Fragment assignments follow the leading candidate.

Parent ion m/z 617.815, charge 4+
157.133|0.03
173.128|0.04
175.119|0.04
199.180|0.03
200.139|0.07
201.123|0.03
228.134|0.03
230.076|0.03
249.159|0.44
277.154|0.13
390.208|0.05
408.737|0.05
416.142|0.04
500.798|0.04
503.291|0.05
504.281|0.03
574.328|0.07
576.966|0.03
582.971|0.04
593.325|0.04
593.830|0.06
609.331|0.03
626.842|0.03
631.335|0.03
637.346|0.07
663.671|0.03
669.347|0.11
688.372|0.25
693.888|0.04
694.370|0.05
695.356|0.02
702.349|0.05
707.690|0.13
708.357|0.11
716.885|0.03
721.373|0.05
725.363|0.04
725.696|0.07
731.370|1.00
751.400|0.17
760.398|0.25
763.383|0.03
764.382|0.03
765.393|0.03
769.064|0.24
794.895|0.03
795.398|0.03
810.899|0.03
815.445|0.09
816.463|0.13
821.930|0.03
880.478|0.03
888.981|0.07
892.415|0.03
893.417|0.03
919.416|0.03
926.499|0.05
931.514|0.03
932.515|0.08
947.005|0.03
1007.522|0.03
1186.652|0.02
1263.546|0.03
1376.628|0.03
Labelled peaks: 173.13 = LS-CO internal | 175.12 = y1 | 201.12 = LS internal | 230.08 = DN internal | 249.16 = a2 | 277.15 = b2 | 390.21 = y3 | 408.74 = y7^2 | 416.14 = ADND internal | 500.80 = y9^2 | 503.29 = y4 | 504.28 = FKDL internal | 574.33 = y5 | 593.83 = y11^2 | 631.34 = y17^3 | 637.35 = y12^2 | 669.35 = y18^3 | 688.37 = y6 | 693.89 = y13^2 | 707.69 = y19^3 | 731.37 = y20^3 | 751.40 = y14^2 | 769.06 = y21^3 | 815.45 = y15^2 | 816.46 = y7 | 888.98 = y16^2 | 1186.65 = y11
Leading candidate: YLADNDFKDLSGEALKNAISQR
Estimated probability: 99%
PTMs: none | Cleavages seen: 18 of 21 | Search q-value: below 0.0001 | Protein's organism: Enterocloster citroniae | Observed mass: 2467.231 Da

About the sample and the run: Experimental condition: material: cell lysate; treatment: vehicle (DMSO); time: 4 h. Peptides were generated by digestion with trypsin. Data were collected on Orbitrap Fusion.